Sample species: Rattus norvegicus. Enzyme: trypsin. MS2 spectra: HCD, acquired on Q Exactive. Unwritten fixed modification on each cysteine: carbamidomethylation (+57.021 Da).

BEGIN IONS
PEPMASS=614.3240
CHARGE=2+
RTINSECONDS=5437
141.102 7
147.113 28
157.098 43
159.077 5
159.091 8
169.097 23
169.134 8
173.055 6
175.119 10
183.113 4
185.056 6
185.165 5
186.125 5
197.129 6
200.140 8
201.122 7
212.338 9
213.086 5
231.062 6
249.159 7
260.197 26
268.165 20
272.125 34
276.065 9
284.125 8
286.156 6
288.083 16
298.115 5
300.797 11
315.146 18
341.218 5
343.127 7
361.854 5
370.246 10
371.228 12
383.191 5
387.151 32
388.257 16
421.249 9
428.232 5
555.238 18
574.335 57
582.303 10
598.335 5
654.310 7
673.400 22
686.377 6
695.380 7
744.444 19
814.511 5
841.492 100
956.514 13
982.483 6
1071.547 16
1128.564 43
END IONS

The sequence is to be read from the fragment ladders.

Taking the precursor at m/z 614.3240 with its charge of 2+, we get a neutral mass of 1226.633 Da.

y ions: C-terminus first, starting mass water plus a proton (19.018):
y1 147.113: +128.095 = K
y2 260.197: +113.084 = L/I
y3 388.257: +128.060 = Q
y4 574.335: +186.078 = W
y5 673.400: +99.065 = V
y6 744.444: +71.044 = A
y7 841.492: +97.048 = P
y8 956.514: +115.022 = D
y9 1071.547: +115.033 = D
y10 1128.564: +57.017 = G
From the last y ion to the whole peptide (MH+): 99.08 = V

b ladder, read from the N-terminal end, beginning with a proton (1.007):
b 157.098: +156.091 = a gap that fits R, or G + V (order open)
b 272.125: +115.027 = D
b 387.151: +115.026 = D
b 555.238: +168.087 = a gap that fits A + P (order open)
b 654.310: +99.072 = V

So the match is VGDDPAVWQLK, and its mass works out to 1226.630 Da. The ladders do not distinguish L from I.

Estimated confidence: 99%
Assignments:
* 147.113 = y1
* 260.197 = y2
* 388.257 = y3
* 574.335 = y4
* 673.400 = y5
* 744.444 = y6
* 841.492 = y7
* 421.249 = y7++
* 956.514 = y8
* 1071.547 = y9
* 1128.564 = y10
* 157.098 = b2
* 272.125 = b3
* 387.151 = b4
* 555.238 = b6
* 654.310 = b7
* 370.246 = y3-H2O
* 371.228 = y3-NH3
* 141.102 = internal-PA-CO
* 169.097 = internal-PA
* 173.055 = internal-GD
* 213.086 = internal-DP
* 231.062 = internal-DD
* 268.165 = internal-PAV
* 284.125 = internal-DPA
* 286.156 = internal-VW
* 288.083 = internal-GDD
* 315.146 = internal-WQ
* 383.191 = internal-DPAV
* 428.232 = internal-WQL
* 582.303 = internal-PAVWQ
* 159.091 = imm W